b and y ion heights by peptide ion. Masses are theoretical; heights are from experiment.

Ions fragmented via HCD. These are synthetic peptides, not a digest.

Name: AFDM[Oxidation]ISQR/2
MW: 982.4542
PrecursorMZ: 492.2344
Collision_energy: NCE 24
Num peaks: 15
175.119 80 y1
219.113 340 b2
303.178 70 y2
325.668 30 y5^2+
334.140 150 b3
383.182 200 y6^2+
390.210 470 y3
456.716 350 y7^2+
481.175 140 b4
503.294 250 y4
594.259 50 b5
650.329 210 y5
681.291 10 b6
765.356 999 y6
912.424 30 y7

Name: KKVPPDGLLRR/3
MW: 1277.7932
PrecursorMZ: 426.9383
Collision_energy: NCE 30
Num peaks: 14
129.102 430 b2^2+
175.119 140 y1
257.197 50 b2
307.708 340 y5^2+
356.266 90 b3
365.222 30 y6^2+
413.748 70 y7^2+
462.275 999 y8^2+
511.809 649 y9^2+
575.856 330 y10^2+
614.410 40 y5
665.398 30 b6
826.489 20 y7
923.542 20 y8

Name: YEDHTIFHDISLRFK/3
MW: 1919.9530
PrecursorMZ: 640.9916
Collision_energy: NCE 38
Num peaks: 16
147.113 440 y1
293.113 200 b2
294.181 70 y2
508.288 240 y8^2+
563.366 200 y4
579.746 70 b9^2+
646.247 190 b5
650.398 779 y5
757.417 240 y12^2+
759.331 110 b6
763.482 989 y6
878.509 999 y7
906.399 210 b7
1015.568 320 y8
1162.637 400 y9
1376.769 70 y11

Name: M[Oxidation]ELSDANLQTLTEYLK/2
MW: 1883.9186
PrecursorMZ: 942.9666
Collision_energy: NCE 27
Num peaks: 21
147.113 230 y1
260.197 160 y2
277.085 989 b2
390.169 849 b3
423.260 170 y3
477.201 180 b4
552.303 250 y4
592.228 140 b5
653.350 460 y5
663.265 170 b6
766.435 190 y6
867.482 549 y7
890.392 130 b8
995.541 539 y8
1108.625 420 y9
1222.668 579 y10
1232.583 130 b11
1293.705 330 y11
1408.732 440 y12
1495.764 999 y13
1608.848 240 y14

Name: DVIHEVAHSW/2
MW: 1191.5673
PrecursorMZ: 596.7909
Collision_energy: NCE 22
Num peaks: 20
205.097 599 y1
215.103 210 b2
292.129 470 y2
328.187 80 b3
429.188 130 y3
433.201 709 y7^2+
451.230 390 b8^2+
465.246 250 b4
489.743 699 y8^2+
494.746 999 b9^2+
500.225 100 y4
539.277 90 y9^2+
594.288 160 b5
599.294 130 y5
693.357 170 b6
728.336 270 y6
764.394 280 b7
865.395 470 y7
901.453 380 b8
978.479 130 y8

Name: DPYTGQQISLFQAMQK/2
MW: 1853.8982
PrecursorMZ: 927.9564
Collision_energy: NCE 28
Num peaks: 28
147.113 130 y1
213.087 260 b2
275.171 180 y2
376.150 460 b3
406.212 270 y3
477.198 390 b4
477.249 230 y4
534.219 120 b5
597.321 10 y10^2+
605.308 270 y5
662.278 280 b6
740.385 70 y13^2+
752.376 420 y6
790.337 350 b7
821.917 80 y14^2+
865.460 220 y7
870.443 190 y15^2+
903.421 350 b8
952.492 999 y8
990.453 80 b9
1065.576 460 y9
1103.537 90 b10
1193.635 320 y10
1250.605 50 b11
1321.693 100 y11
1378.715 360 y12
1449.701 20 b13
1479.762 130 y13

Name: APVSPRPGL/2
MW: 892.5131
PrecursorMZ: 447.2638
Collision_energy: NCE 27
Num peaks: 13
132.102 20 y1
169.097 350 b2
268.166 140 b3
270.169 30 y5^2+
286.176 30 y3
355.198 120 b4
411.745 999 y8^2+
442.277 10 y4
539.330 430 y5
608.352 20 b6
626.362 999 y6
725.430 799 y7
822.483 80 y8

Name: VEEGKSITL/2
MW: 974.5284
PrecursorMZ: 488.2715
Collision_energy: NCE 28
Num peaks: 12
132.102 320 y1
229.118 809 b2
233.150 310 y2
358.161 50 b3
438.737 30 y8^2+
561.361 30 y5
618.382 280 y6
630.309 40 b6
743.393 120 b7
747.425 999 y7
844.441 140 b8
876.467 430 y8

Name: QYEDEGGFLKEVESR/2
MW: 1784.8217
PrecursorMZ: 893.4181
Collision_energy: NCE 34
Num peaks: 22
175.119 210 y1
262.151 819 y2
292.129 180 b2
391.194 270 y3
421.172 100 b3
490.262 460 y4
532.790 50 y9^2+
536.199 30 b4
561.301 250 y10^2+
619.305 649 y5
625.822 300 y11^2+
683.336 140 y12^2+
747.400 679 y6
747.857 180 y13^2+
829.389 210 y14^2+
860.484 559 y7
1007.552 230 y8
1064.573 310 y9
1121.595 999 y10
1250.638 410 y11
1365.664 390 y12
1494.707 350 y13

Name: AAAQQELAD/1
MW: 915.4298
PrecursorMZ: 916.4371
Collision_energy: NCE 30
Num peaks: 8
143.081 190 b2
214.119 350 b3
342.177 669 b4
470.236 609 b5
575.267 150 y5
599.278 999 b6
712.362 749 b7
783.400 250 b8

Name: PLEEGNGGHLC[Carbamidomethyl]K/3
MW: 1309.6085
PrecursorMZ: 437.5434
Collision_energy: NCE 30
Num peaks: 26
147.113 430 y1
211.144 729 b2
279.147 250 y4^2+
307.143 999 y2
307.658 100 y5^2+
336.168 220 y6^2+
340.187 270 b3
393.190 110 y7^2+
420.228 589 y3
421.701 330 y8^2+
446.201 190 b9^2+
469.229 140 b4
486.222 330 y9^2+
502.743 40 b10^2+
526.251 110 b5
550.743 440 y10^2+
557.286 340 y4
607.285 360 y11^2+
614.308 280 y5
640.294 40 b6
671.329 699 y6
785.372 200 y7
842.394 809 y8
891.396 40 b9
971.436 549 y9
1100.479 110 y10

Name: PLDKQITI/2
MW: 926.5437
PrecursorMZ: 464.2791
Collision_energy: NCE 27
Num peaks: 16
132.102 430 y1
211.144 341 b2
233.150 999 y2
291.666 25 b5^2+
326.171 152 b3
346.234 38 y3
348.208 177 b6^2+
398.732 582 b7^2+
454.266 164 b4
474.292 63 y4
582.325 392 b5
602.387 101 y5
695.409 797 b6
717.414 784 y6
796.456 493 b7
830.498 519 y7